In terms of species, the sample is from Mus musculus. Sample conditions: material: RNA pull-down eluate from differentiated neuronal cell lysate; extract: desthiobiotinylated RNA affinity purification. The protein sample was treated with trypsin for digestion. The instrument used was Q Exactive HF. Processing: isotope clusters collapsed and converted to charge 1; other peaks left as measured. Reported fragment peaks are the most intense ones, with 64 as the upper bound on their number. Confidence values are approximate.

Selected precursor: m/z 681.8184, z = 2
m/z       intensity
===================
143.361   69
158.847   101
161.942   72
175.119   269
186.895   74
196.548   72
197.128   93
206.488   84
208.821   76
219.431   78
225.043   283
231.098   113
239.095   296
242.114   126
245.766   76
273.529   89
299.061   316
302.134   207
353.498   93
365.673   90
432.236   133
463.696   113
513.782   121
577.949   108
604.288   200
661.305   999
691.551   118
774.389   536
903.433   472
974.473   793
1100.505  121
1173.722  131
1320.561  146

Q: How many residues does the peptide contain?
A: 13 residues.

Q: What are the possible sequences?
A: SATEAELGGDAWR [99%]

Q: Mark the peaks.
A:
175.12	y1
231.10	int TE
242.11	b3-H2O
302.13	int ATE
432.24	y3
604.29	y5
661.31	y6
774.39	y7
903.43	y8
974.47	y9